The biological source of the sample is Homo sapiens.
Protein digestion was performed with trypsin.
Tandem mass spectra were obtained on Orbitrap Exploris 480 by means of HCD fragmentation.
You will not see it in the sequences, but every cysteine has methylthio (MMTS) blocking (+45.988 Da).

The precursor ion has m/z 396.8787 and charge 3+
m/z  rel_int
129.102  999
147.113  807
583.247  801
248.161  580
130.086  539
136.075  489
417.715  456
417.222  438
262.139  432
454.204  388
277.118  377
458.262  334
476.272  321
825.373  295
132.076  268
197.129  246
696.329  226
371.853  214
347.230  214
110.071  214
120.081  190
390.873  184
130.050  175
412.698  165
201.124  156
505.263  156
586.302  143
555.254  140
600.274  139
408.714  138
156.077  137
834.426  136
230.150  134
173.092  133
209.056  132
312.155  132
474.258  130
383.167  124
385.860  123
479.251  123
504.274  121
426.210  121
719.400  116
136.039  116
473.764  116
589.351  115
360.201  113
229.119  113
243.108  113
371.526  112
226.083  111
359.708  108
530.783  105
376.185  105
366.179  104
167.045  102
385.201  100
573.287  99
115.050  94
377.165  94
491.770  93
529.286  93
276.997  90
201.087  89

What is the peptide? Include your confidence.
NQIDTIKNDK (99%)

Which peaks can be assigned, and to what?
147.113 = y1; 262.139 = y2; 376.185 = y3; 504.274 = y4; 359.708 = y6++; 417.222 = y7++; 473.764 = y8++; 243.108 = b2; 129.102 = y1-H2O; 130.086 = y1-NH3; 226.083 = b2-NH3; 390.873 = parent-H2O+++; 458.262 = int DTIK

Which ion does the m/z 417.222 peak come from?
The peak at m/z 417.222 comes from y7++, that is, the last 7 residues (DTIKNDK), charge 2+.